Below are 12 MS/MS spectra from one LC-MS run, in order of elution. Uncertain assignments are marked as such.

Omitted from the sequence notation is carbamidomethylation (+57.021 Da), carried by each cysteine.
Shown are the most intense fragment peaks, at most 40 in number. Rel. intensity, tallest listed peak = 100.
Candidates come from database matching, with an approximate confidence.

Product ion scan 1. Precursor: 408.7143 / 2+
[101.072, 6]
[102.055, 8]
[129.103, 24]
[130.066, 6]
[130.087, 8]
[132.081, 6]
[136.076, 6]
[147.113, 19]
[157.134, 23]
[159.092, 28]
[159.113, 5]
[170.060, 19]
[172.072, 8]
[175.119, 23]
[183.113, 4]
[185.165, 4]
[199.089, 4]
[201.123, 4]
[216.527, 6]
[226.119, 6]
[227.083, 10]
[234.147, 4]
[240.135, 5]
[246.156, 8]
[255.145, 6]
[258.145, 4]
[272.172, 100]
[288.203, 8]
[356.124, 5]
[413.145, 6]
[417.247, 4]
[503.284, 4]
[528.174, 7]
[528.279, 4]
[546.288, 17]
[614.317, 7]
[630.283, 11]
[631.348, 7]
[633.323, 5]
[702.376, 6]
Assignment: NGVEEIR (99%)
Fragment annotation: y1 (175.119) | y4 (546.288) | imm. E (102.055) | y2 (288.203) | b2 (172.072) | y6 (702.376) | y4-H2O (528.279) | y3 (417.247)

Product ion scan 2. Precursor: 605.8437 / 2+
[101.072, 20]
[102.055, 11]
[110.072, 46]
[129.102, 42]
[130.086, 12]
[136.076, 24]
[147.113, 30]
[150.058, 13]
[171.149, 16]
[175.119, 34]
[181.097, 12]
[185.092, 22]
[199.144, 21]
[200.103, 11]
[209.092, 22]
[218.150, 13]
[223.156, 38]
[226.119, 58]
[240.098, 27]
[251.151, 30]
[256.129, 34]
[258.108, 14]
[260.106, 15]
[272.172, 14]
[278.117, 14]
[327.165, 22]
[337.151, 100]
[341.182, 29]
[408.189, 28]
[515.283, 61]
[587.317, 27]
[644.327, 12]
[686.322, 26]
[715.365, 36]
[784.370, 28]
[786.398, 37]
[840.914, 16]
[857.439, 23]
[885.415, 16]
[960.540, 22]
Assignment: HLQLKEESVK (60%)
Fragment annotation: imm. H (110.072) | y1-H2O (129.102) | a2 (223.156) | y1 (147.113) | b2 (251.151) | y8 (960.540) | imm. Q (101.072) | y1-NH3 (130.086) | imm. E (102.055)

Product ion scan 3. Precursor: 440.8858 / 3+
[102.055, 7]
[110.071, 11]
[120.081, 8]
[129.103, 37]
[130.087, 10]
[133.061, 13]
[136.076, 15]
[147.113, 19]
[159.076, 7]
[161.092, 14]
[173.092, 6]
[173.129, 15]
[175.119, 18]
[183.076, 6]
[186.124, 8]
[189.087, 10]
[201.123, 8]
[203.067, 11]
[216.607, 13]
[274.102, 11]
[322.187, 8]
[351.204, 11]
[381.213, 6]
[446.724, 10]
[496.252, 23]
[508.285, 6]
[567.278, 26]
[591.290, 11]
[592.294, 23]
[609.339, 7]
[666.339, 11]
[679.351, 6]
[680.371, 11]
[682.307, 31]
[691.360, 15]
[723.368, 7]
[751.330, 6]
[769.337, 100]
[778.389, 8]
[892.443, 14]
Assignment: DQGKPEVGEYAK (90%)
Fragment annotation: y1-H2O (129.103) | y5 (567.278) | y1 (147.113) | imm. Y (136.076) | y8 (892.443) | y8^2 (446.724) | y1-NH3 (130.087) | y2-NH3 (201.123) | imm. E (102.055) | y3 (381.213)

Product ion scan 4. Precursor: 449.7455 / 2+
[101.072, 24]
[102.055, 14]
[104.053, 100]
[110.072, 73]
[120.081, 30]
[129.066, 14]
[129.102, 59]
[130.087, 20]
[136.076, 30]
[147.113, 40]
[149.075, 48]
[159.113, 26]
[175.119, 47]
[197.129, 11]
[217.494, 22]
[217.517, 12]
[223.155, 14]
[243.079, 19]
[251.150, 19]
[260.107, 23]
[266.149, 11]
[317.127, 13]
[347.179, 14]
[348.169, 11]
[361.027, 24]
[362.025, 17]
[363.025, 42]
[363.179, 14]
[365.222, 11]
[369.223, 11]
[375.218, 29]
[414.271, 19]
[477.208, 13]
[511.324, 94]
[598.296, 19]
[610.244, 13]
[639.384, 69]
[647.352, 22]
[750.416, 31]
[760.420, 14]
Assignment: MQGAPPAVK (99%)
Fragment annotation: imm. M (104.053) | y5 (511.324) | y7 (639.384) | y1-H2O (129.102) | y1 (147.113) | y8-NH3 (750.416) | imm. Q (101.072) | b2 (260.107) | y1-NH3 (130.087) | y4 (414.271) | b2-NH3 (243.079) | b3 (317.127) | int(APP) (266.149)

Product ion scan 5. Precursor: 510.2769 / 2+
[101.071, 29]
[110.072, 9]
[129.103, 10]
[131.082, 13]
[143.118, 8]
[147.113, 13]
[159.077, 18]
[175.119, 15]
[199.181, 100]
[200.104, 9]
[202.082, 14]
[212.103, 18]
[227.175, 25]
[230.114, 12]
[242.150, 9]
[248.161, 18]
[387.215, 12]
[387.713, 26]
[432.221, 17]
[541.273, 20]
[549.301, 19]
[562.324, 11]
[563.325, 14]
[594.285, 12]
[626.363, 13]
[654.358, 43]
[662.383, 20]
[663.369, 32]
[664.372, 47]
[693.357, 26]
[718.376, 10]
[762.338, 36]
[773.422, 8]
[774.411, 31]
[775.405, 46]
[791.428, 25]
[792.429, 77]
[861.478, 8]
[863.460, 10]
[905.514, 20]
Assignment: SAAQLSLSSR (99%)
Fragment annotation: imm. Q (101.071) | y6 (662.383) | y5 (549.301) | b2 (159.077) | b3-H2O (212.103) | y1 (175.119) | a2 (131.082) | b3 (230.114) | y7-NH3^2 (387.215) | y8 (861.478) | y7-NH3 (773.422)
Likely also present: GTAVVNGEFK (2+), giving y1 (147.113) | y5 (594.285) | y6 (693.357) | y7 (792.429) | y8 (863.460)

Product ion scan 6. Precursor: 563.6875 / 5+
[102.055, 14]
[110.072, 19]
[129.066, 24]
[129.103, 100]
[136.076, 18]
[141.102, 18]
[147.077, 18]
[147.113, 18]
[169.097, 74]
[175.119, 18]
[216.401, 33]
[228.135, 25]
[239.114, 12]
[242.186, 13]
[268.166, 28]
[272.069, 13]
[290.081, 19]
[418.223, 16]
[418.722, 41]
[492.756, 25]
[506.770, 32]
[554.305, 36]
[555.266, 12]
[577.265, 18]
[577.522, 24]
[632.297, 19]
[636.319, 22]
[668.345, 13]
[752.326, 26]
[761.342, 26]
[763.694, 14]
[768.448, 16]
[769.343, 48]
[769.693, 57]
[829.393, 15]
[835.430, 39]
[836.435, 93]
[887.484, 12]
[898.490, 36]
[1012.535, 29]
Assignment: KIPAVPNGTAAHGEAEPHGGHSGPELQR (60%)
Fragment annotation: y12^2 (636.319) | imm. H (110.072) | y1 (175.119) | y16^2 (829.393) | imm. E (102.055) | b2 (242.186)

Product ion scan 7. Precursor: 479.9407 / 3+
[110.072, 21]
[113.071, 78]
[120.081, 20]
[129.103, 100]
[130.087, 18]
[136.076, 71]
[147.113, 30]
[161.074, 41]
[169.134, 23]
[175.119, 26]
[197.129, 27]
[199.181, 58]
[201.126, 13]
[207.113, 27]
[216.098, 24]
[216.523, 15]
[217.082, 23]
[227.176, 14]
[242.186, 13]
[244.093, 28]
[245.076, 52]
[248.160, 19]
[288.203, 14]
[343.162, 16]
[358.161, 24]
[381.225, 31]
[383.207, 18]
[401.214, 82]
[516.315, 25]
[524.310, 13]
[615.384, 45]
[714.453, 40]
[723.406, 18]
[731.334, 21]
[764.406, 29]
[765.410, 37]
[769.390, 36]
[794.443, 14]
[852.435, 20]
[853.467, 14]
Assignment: LKPVIGVNTDPER (90%)
Fragment annotation: y3 (401.214) | y1 (175.119) | y6 (731.334) | y3-H2O (383.207) | b2 (242.186)

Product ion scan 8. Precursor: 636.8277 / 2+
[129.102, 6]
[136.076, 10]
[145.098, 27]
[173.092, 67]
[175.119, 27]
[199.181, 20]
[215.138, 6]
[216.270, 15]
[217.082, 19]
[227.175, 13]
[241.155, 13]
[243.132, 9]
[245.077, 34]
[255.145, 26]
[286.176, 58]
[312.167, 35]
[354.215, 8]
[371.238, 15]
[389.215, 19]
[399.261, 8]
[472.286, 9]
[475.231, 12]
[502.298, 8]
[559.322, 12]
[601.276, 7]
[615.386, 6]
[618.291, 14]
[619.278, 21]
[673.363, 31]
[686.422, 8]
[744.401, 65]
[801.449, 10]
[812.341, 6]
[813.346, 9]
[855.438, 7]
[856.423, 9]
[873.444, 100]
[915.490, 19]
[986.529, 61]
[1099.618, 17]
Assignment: DEINDALINQK (90%)
Fragment annotation: b2 (245.077) | y8 (915.490) | a2 (217.082) | y3 (389.215) | y7 (801.449) | y4 (502.298) | y6 (686.422) | y1-H2O (129.102) | y5 (615.386)
Likely also present: TALLEANSTPVR (2+), giving b2 (173.092) | y1 (175.119) | b3 (286.176) | y3 (371.238) | b4 (399.261) | y4 (472.286) | y5 (559.322) | y6 (673.363) | y7 (744.401) | y8 (873.444) | y9 (986.529) | y10 (1099.618)

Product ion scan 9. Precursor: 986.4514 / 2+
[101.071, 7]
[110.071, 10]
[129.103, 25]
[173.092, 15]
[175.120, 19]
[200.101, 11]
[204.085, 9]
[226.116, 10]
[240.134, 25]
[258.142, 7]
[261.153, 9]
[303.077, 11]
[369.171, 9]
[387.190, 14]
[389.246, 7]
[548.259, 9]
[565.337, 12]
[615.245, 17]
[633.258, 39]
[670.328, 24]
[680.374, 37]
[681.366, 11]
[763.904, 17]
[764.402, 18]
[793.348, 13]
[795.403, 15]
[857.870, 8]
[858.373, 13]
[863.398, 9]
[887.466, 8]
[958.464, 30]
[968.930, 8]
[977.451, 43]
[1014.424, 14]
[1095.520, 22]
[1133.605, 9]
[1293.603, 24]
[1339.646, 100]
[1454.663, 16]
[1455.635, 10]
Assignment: EKEMDPFHYDYQTLR (99%)
Fragment annotation: y10 (1339.646) | precursor-H2O^2 (977.451) | b5 (633.258) | y5 (680.374) | y7 (958.464) | b2-H2O (240.134) | y10^2 (670.328) | y8 (1095.520) | y1 (175.120) | b5-H2O (615.245) | y11 (1454.663) | y6 (795.403) | b3 (387.190) | b8 (1014.424) | y13^2+i (858.373) | y12^2 (793.348) | imm. H (110.071) | y8^2 (548.259) | b3-H2O (369.171) | y13^2 (857.870) | b2 (258.142) | y3 (389.246) | imm. Q (101.071)

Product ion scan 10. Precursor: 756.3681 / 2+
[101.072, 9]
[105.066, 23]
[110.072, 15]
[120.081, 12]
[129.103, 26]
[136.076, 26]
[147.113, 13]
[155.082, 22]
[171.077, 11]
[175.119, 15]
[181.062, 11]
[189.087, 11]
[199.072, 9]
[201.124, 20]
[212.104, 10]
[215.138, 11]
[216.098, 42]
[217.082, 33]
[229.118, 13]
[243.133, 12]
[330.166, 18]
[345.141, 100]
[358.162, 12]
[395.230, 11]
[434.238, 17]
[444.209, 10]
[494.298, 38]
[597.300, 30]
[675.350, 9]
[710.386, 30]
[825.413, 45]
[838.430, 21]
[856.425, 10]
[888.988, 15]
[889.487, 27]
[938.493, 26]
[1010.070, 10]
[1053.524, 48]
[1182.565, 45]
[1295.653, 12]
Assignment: TDIEDLDLYATSR (99%)
Fragment annotation: y9 (1053.524) | y10 (1182.565) | y7 (825.413) | b2 (217.082) | y6 (710.386) | y5 (597.300) | imm. Y (136.076) | y8 (938.493) | int(DI-CO) (201.124) | b3 (330.166) | y4 (434.238) | y1 (175.119) | int(DI) (229.118) | int(IE) (243.133) | y11 (1295.653) | int(DIE) (358.162) | int(IE-CO) (215.138) | a2 (189.087) | b2-H2O (199.072)

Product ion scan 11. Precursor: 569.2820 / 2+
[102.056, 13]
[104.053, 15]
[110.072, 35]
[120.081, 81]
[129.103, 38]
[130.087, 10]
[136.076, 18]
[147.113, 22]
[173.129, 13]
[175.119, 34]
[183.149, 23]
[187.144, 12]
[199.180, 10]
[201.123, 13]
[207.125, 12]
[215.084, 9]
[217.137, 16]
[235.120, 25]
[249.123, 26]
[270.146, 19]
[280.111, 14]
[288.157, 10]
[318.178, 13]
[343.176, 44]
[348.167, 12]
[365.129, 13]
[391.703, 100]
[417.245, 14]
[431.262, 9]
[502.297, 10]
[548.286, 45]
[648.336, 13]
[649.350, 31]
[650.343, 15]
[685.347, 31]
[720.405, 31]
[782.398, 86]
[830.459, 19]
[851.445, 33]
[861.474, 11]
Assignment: CFGMLLSPGR (65%)
Fragment annotation: imm. F (120.081) | y1 (175.119) | y8 (830.459) | imm. M (104.053) | a2 (280.111) | b3 (365.129)
Likely also present: SSIMAFAIGNK (2+), giving y1 (147.113) | b3 (288.157) | y3 (318.178) | y4 (431.262) | y5 (502.297) | y7 (720.405) | y8 (851.445)

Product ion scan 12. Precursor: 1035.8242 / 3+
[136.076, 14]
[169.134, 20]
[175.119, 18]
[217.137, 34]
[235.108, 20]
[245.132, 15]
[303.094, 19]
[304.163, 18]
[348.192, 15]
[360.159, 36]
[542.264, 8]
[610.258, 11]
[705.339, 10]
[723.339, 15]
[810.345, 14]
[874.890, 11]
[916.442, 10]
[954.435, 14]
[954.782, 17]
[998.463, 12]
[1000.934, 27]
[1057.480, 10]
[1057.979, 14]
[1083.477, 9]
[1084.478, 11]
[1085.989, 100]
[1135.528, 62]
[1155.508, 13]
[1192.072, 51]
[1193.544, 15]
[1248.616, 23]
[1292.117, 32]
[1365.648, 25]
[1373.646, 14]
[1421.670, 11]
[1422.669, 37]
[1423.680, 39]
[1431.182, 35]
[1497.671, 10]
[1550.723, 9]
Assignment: IMDYSLLVGIHDVDRAEQEEMEVEER (90%)
Fragment annotation: y18^2 (1085.989) | y19^2 (1135.528) | y20^2 (1192.072) | y24-NH3^2 (1422.669) | b3 (360.159) | y24^2 (1431.182) | a2 (217.137) | y22^2 (1292.117) | y16^2 (1000.934) | y21^2 (1248.616) | y2 (304.163) | y1 (175.119) | b2 (245.132) | b6 (723.339) | imm. Y (136.076) | y17^2+i (1057.979) | y23^2 (1373.646) | y14^2 (874.890) | b5 (610.258) | b6-H2O (705.339) | y17^2 (1057.480)
Likely also present: AYIATQGPLAETTEDFWR (2+), giving b2 (235.108) | b3 (348.192) | y7 (954.435) | y8 (1083.477) | y12 (1421.670)

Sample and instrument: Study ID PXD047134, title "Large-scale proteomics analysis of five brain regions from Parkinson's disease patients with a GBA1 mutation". The sample originates from Homo sapiens. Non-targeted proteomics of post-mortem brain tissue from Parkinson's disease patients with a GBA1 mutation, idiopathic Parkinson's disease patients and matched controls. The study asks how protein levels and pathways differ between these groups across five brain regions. Experimental condition: material: brain tissue; clinical group: idiopathic Parkinson's disease. The sample was digested using trypsin. Note that the data were acquired on Q Exactive HF with HCD fragmentation.